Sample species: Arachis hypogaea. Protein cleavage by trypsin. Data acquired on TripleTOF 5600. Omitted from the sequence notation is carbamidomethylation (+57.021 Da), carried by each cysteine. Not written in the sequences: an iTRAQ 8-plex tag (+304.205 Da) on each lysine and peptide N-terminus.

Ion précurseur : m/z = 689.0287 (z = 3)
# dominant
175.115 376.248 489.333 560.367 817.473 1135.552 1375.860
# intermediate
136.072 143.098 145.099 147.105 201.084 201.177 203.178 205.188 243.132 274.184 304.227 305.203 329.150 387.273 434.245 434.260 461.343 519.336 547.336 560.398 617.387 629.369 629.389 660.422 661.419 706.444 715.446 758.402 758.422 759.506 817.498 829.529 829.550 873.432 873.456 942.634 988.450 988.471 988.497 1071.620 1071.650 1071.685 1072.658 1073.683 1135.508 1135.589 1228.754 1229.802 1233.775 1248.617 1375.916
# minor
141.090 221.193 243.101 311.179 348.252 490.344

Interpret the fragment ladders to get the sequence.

Precursor neutral mass is 2064.064 Da (m/z 689.0287, charge state 3+).

We read the y series from the C-terminus, starting from water plus a proton (19.018):
y2 274.184: +255.166 = possibly R + V (order not shown)
y3 387.273: +113.089 = L/I
y5 629.369: +242.096 = possibly N + Q (order not shown)
y6 758.422: +129.053 = E
y7 873.432: +115.010 = D
y8 988.471: +115.039 = D
y9 1135.552: +147.081 = F
y10 1248.617: +113.065 = L/I
Last y ion to whole peptide (MH+): 816.45 = a gap, left open

b ions read from the N-terminal end; the starting point is a proton (1.007):
b1 376.248: +375.241 = A with the terminal +304.21
b2 489.333: +113.085 = L/I
b3 560.367: +71.034 = A
b5 817.473: +257.106 = possibly A + W, or E + Q (order not shown)

These steps get as far as ALA[gap 257.106]LFDDE[gap 242.096]L[gap 255.166], leaving the gaps open. Any L could be I.

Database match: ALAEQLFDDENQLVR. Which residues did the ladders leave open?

257.106 = EQ (calculated 257.101)
242.096 = NQ (calculated 242.102)
255.166 = VR (calculated 255.170)
Peptide mass: 2064.079 Da (calculated).

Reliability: 99%
What each peak is: y2 (274.184); y3 (387.273); y5 (629.369); y6 (758.422); y7 (873.432); y8 (988.471); y9 (1135.552); y10 (1248.617); b1 (376.248); b2 (489.333); b3 (560.367); b5 (817.473); a1 (348.252); a2 (461.343)